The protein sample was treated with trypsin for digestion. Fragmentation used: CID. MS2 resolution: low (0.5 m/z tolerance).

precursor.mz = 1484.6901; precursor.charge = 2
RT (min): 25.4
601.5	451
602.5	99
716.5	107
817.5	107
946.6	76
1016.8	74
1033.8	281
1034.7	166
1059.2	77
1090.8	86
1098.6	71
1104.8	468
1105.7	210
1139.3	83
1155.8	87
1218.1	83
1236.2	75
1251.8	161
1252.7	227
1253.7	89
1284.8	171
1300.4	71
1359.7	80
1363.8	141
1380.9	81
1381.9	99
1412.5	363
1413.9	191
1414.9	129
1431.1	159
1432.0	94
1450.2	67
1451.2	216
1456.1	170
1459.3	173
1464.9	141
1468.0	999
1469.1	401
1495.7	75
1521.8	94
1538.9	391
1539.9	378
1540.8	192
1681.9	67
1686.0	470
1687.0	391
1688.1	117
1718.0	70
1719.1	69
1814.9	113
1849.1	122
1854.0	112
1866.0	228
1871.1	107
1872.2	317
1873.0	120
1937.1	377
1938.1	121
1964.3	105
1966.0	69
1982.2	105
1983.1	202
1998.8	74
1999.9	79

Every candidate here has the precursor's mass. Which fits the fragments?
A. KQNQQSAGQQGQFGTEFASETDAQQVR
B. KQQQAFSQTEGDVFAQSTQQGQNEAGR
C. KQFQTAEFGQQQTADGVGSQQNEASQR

Candidate A. Matches (b and y ions) = 16 for A, 3 for B and 1 for C.

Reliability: secure
Annotation:
- y5, 601.5
- y5 13C, 602.5
- y6, 716.5
- y7, 817.5
- y8, 946.6
- y9-17, 1016.8
- y9, 1033.8
- y9 13C, 1034.7
- b10, 1098.6
- y10, 1104.8
- y10 13C, 1105.7
- b11, 1155.8
- y11, 1251.8
- y12-17, 1363.8
- y12, 1380.9
- b13-17, 1413.9
- b13-17 13C, 1414.9
- y13-17, 1464.9
- y14-17, 1521.8
- y14, 1538.9
- y14 13C, 1539.9
- y15, 1686.0
- y15 13C, 1687.0
- b16, 1718.0
- b16 13C, 1719.1
- y17-17, 1854.0
- y17, 1871.1
- y18-17, 1982.2